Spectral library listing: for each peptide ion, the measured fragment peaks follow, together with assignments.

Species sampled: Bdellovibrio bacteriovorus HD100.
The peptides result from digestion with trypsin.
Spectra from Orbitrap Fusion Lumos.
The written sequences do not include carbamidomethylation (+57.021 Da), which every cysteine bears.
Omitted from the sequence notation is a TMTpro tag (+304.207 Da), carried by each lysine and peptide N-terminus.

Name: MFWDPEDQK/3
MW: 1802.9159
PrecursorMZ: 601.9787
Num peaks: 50
199.107 296 internal PE-CO
203.792 67
211.373 63
223.292 72
226.813 613
226.829 704
227.102 240 internal PE
230.169 94
263.171 75
281.679 81 y2-NH3++
285.087 129
302.114 77 internal WD
305.214 168 tag ion
315.514 70
342.128 410 internal DPE
379.602 71
388.286 120
418.297 141
436.254 715 b1
450.317 104
451.319 999 y1
451.749 153 y5-H2O++
460.754 256 y5++
461.299 72
508.347 73
538.351 72
555.327 168 a2
562.351 239 y2-NH3
579.377 309 y2
583.322 724 b2
622.386 136
694.405 593 y3
717.444 96
739.027 111
741.407 183 a3
745.339 94
745.425 84
746.805 70
755.370 195
769.400 195 b3
805.436 161 y4-H2O
813.667 72
815.131 68
823.446 248 y4
831.474 108
884.426 937 b4
920.496 160 y5
1382.047 90
1452.754 77
1857.928 86
Conf.: almost certain, 99%

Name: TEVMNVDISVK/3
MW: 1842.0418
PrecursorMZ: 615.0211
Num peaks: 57
201.124 50 internal IS
223.135 64
226.119 178
226.812 95
226.828 240
230.170 78
239.114 37
240.098 43
246.091 93 internal MN
257.125 96
305.215 109 tag ion
310.214 35
312.121 24
325.187 490
329.146 39 internal NVD
353.182 424
366.243 30
383.210 42
388.290 52
406.263 90 b1
428.237 32
430.269 40
437.193 28
450.316 71
451.320 999 y1
467.713 29
481.241 79
489.764 40
521.357 45
522.357 500
535.304 285 b2
547.171 27
550.388 301 y2
564.405 46
581.315 40
592.363 41
606.380 87 a3
621.428 188
634.374 671 b3
637.420 505 y3
675.400 79
689.380 157
726.416 29
745.460 54
749.487 89
750.503 96 y4
765.414 376 b4
802.463 44
821.511 41
851.450 36
865.528 132 y5
879.457 397 b5
978.519 33 b6
1000.535 31
1093.547 233 b7
1609.045 29
1895.573 27
Conf.: almost certain, 99%